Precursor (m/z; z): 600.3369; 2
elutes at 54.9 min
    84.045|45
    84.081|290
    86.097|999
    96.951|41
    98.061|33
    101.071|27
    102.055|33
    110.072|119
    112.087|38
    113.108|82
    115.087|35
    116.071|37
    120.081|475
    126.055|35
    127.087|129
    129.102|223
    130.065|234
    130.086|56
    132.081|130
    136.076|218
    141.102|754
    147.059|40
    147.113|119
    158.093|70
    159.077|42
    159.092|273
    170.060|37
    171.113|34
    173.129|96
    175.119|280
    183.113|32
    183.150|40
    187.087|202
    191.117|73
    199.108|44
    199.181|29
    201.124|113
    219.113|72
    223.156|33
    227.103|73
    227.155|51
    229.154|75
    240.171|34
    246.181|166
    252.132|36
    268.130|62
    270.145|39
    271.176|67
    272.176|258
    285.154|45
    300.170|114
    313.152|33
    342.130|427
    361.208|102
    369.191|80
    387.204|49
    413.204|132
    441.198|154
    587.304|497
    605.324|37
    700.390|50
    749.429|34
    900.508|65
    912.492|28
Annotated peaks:
mz,ion
147.113,y1
246.181,y2
361.208,y3
587.304,y5
700.390,y6
900.508,y8
300.170,b2
387.204,b3
129.102,y1-H2O
130.086,y1-NH3
229.154,y2-NH3
369.191,b3-H2O
272.176,a2
342.130,internal PED
441.198,internal PEDV
84.045,imm. E-H2O
84.081,imm. K-NH3
86.097,imm. L/I
102.055,imm. E
159.092,imm. W
Candidates:
  LWSLIPEDVK (prob. 99%)
Modified residues: none
Precursor error: -0.4 ppm
Cleavages seen: 7 of 9

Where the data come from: The peptides come from proteins digested with trypsin. Fragmentation by HCD.